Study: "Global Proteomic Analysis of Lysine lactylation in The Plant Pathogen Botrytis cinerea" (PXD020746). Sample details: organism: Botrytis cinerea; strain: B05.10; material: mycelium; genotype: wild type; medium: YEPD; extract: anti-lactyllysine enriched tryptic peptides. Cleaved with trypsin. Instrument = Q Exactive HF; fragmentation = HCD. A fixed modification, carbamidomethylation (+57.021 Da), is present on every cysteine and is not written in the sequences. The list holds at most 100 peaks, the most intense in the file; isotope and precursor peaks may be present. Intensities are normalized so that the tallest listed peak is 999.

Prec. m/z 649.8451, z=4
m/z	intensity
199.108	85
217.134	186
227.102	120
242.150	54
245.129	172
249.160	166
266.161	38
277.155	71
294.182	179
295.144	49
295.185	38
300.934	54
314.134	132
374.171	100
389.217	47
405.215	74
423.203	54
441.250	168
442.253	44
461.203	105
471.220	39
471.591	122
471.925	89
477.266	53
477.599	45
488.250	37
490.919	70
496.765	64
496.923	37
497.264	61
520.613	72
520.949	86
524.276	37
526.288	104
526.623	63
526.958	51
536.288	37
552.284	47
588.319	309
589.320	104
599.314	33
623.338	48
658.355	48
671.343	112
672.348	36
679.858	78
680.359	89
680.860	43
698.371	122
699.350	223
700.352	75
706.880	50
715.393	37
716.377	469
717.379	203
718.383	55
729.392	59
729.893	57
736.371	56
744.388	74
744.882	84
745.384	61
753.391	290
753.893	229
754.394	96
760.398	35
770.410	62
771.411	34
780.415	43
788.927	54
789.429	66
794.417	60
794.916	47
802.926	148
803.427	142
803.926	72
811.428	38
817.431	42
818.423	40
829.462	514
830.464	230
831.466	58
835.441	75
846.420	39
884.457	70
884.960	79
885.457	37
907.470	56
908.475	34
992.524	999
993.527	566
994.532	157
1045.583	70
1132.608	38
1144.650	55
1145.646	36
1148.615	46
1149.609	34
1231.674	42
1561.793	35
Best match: FPESPLVHKPTTNGVYLQFFFK, probability 0.99
Molecular formula: C127H182N28O31 | Mass error: -0.5 ppm | Bond coverage: 17 of 21 | Neutral mass: 2595.351 Da
Fragment ions:
- 199.108: int PT
- 217.134: a2
- 227.102: int PE
- 242.150: int LQ
- 245.129: b2
- 266.161: int HK
- 277.155: y2-NH3
- 294.182: y2
- 295.144: int FF
- 295.185: y2 13C
- 314.134: int PES
- 374.171: b3
- 389.217: int LQF
- 405.215: int YLQ
- 423.203: int QFF
- 441.250: y3
- 442.253: y3 13C
- 461.203: b4
- 471.220: int PTTNG
- 488.250: y7-NH3 2+
- 496.765: y7 2+
- 497.264: y7 2+ 13C
- 524.276: int PESPL
- 536.288: int LQFF
- 552.284: int YLQF
- 588.319: y4
- 589.320: y4 13C
- 623.338: int PESPLV
- 671.343: b6
- 672.348: b6 13C
- 699.350: y5-NH3
- 700.352: y5-NH3 13C
- 716.377: y5
- 717.379: y5 13C
- 718.383: y5 13C2
- 744.388: b14-H2O 2+
- 744.882: b14-NH3 2+
- 745.384: b14-NH3 2+ 13C
- 753.391: b14 2+
- 753.893: b14 2+ 13C
- 754.394: b14 2+ 13C2
- 770.410: b7
- 771.411: b7 13C
- 794.417: b15-NH3 2+
- 794.916: b15-NH3 2+ 13C
- 802.926: b15 2+
- 803.427: b15 2+ 13C
- 803.926: b15 2+ 13C2
- 817.431: b21 3+
- 829.462: y6
- 830.464: y6 13C
- 831.466: y6 13C2
- 884.457: b16 2+
- 884.960: b16 2+ 13C
- 885.457: b16 2+ 13C2
- 907.470: b8
- 908.475: b8 13C
- 992.524: y7
- 993.527: y7 13C
- 994.532: y7 13C2
- 1132.608: b10
- 1148.615: y9
- 1149.609: y9 13C
- 1561.793: y13